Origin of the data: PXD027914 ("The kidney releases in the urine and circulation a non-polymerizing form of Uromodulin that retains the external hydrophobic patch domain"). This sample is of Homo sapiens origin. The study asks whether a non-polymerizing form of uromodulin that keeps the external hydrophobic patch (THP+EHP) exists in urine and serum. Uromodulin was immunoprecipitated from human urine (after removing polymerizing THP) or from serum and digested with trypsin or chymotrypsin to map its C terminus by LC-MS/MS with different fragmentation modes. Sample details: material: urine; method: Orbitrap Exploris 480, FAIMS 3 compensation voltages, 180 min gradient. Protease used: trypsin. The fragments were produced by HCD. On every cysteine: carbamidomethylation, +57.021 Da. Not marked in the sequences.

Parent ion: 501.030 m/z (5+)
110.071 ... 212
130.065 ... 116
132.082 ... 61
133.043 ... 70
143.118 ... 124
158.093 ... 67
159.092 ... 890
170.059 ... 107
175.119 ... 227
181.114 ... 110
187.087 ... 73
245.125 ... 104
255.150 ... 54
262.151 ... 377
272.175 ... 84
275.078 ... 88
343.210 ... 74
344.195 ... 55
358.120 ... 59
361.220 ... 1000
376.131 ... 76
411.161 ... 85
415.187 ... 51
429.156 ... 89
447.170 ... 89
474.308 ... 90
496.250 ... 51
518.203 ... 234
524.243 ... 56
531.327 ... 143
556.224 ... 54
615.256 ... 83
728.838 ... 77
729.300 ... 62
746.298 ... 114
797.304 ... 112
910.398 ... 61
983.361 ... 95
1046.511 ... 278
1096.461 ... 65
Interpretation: CNTAAPMWLN(+0.98)GTHPSSDEGIVSR
Estimated probability: 90%
Matched intensity: 79% | Bond coverage: 13 of 22 | Protein match: Uromodulin (UMOD, P07911) | Location: 223-245 | Protein's organism: Homo sapiens | Residues whose order the peaks leave open: C1-N2, W8-L9, N10-H13, P14-E18
Ions assigned: Imm-H = 110.071; a1 = 133.043; y1-NH3 = 158.093; Imm-W = 159.092; y1 = 175.119; y3++ = 181.114; y2-NH3 = 245.125; y2 = 262.151; b2 = 275.078; y3-H2O = 343.210; y3-NH3 = 344.195; b3-H2O = 358.120; y3 = 361.220; b3 = 376.131; N(+0.98)GTH internal = 411.161; b4-H2O = 429.156; b4 = 447.170; y4 = 474.308; b5 = 518.203; y5 = 531.327; b6 = 615.256; y14++ = 728.838; b7 = 746.298; y10 = 1046.511